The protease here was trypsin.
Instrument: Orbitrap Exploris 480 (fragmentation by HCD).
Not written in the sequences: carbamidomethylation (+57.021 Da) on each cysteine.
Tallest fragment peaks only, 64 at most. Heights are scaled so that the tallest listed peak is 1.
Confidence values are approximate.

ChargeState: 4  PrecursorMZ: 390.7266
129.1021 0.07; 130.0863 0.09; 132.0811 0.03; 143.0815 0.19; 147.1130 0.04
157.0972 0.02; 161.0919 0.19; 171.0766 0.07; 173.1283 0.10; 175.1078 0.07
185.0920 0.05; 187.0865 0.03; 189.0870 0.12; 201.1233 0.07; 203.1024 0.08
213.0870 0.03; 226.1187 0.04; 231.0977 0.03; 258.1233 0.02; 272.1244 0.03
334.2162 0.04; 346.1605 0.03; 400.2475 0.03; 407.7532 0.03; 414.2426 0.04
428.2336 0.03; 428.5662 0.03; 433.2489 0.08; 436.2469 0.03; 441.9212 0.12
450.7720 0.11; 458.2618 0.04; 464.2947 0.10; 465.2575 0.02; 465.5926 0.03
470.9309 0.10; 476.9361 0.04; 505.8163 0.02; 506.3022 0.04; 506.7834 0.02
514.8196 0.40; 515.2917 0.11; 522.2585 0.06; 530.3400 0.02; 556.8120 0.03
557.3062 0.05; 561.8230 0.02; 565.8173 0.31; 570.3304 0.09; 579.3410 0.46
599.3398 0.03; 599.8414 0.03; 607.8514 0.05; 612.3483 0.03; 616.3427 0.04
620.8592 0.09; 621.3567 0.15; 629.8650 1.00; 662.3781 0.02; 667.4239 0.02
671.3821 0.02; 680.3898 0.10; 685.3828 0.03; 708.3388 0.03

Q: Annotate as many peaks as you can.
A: y1-H2O (129.1021); y1-NH3 (130.0863); y1 (147.1130); int ST-CO (161.0919); int ST-H2O (171.0766); a2 (173.1283); int TT-CO (175.1078); int TT-H2O (185.0920); int ST (189.0870); b2 (201.1233); int TT (203.1024); int TE-H2O (213.0870); int TE (231.0977); y6++ (407.7532); y7++ (464.2947); y8-H2O++ (505.8163); y8-NH3++ (506.3022); y8++ (514.8196); y4 (530.3400); y9-H2O++ (570.3304); y9++ (579.3410); y10-H2O++ (620.8592); y10-NH3++ (621.3567); y10++ (629.8650); y11-H2O++ (671.3821); y11++ (680.3898)

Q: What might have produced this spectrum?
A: ISTTETLQRLRNK [99%]